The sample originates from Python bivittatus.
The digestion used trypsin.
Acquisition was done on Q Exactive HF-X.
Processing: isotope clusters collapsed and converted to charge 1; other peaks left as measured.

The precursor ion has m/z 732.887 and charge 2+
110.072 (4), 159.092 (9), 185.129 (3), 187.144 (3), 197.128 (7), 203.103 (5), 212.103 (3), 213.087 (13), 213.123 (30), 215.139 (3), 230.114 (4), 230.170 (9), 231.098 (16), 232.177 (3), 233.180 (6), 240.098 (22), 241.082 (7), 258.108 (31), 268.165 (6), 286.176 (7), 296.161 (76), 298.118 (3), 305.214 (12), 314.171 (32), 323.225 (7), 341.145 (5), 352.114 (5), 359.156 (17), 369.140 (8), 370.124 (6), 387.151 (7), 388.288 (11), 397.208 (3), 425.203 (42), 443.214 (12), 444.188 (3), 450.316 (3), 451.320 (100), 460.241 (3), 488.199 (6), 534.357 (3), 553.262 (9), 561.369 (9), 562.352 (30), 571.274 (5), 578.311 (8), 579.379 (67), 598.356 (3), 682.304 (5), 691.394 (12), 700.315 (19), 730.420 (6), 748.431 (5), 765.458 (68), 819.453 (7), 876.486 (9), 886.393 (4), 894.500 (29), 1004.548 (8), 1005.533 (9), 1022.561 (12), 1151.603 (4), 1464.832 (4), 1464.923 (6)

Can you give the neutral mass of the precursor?
Take the m/z, subtract 1.00728, multiply what remains by 2, and you get 1463.759 Da.

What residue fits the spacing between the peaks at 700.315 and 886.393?
The interval measures 186.078 and matches tryptophan (W), residue mass 186.079.

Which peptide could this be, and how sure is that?
- [+42.0106]-GLTEQEWQK[+304.2071], 99%

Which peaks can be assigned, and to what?
W immonium 159.09 | a2 185.13 | internal LT-CO 187.14 | internal LT-H2O 197.13 | internal TE-CO 203.10 | internal TE-H2O 213.09 | b2 213.12 | internal LT 215.14 | internal EQ-CO 230.11 | internal TE 231.10 | internal EQ-H2O 240.10 | internal EQ 258.11 | a3 286.18 | b3-H2O 296.16 | whole tag 305.21 | b3 314.17 | internal TEQ-H2O 341.15 | internal TEQ 359.16 | internal EQE-H2O 369.14 | internal EQE 387.15 | b4-H2O 425.20 | b4 443.21 | internal QEW 444.19 | y1 451.32 | internal TEQE 488.20 | b5-H2O 553.26 | y2-H2O 561.37 | y2-NH3 562.35 | b5 571.27 | y2 579.38 | b6-H2O 682.30 | b6 700.32 | y3-NH3 748.43 | y3 765.46 | y4-H2O 876.49 | b7 886.39 | y4 894.50 | y5-H2O 1004.55 | y5-NH3 1005.53 | y5 1022.56 | y6 1151.60